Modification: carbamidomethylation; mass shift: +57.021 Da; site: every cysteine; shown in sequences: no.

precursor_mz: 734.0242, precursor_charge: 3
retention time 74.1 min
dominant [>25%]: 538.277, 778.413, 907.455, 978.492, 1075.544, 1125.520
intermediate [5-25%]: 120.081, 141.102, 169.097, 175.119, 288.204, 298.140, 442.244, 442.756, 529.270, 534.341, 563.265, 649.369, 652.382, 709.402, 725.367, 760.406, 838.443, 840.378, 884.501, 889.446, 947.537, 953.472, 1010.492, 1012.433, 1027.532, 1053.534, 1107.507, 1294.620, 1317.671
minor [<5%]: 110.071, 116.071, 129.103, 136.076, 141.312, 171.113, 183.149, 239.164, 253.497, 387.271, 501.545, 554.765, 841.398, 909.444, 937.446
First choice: LGDRPLGEDGDPAEEDFVLR - 99%
Elemental formula: C94H146N26O35 | Calculated mass: 2199.0444 Da | Matched intensity: 79% | Backbone bonds with an ion: 16 of 19 | Source protein: Leucine rich repeat protein (TGME49_313370, A0A125YQX7) | Residues: 1332-1351
Matched peaks:
* 175.119 = y1
* 288.204 = y2
* 387.271 = y3
* 534.341 = y4
* 649.369 = y5
* 778.413 = y6
* 907.455 = y7
* 978.492 = y8
* 1075.544 = y9
* 538.277 = y9^2
* 171.113 = b2
* 442.244 = b4
* 652.382 = b6
* 709.402 = b7
* 838.443 = b8
* 953.472 = b9
* 1010.492 = b10
* 1125.520 = b11
* 563.265 = b11^2
* 760.406 = y6-H2O
* 889.446 = y7-H2O
* 529.270 = y9-H2O^2
* 1107.507 = b11-H2O
* 141.102 = int. PA-CO
* 169.097 = int. PA
* 298.140 = int. PAE
* 120.081 = imm F

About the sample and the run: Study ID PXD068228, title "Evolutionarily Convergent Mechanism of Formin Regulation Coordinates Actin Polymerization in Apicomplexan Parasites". The sample comes from Toxoplasma gondii ME49. Conditions of this sample: strain: ME49; extract: in-gel tryptic digest. Protease: trypsin. The instrument was Orbitrap Eclipse.